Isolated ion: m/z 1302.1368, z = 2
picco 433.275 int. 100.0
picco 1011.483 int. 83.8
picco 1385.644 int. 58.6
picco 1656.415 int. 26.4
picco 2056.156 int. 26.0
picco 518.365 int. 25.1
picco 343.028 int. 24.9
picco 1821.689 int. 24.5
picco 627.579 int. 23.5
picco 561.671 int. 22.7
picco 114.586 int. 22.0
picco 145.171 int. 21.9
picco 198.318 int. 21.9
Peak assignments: b1 (433.28), a2 (518.37), y8 (1011.48), y12 (1385.64)
Candidate: (+304.21)-QITAQAWDGTTDYQVEETSR
Reliability: 60%
Other possibilities: another sequence or form (confidence 40%)
Observed mass: 2602.259 Da

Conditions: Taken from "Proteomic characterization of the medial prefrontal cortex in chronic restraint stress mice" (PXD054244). Sample from Mus musculus. Experimental condition: material: medial prefrontal cortex. The protein sample was treated with trypsin for digestion. Instrument | Orbitrap Fusion Lumos.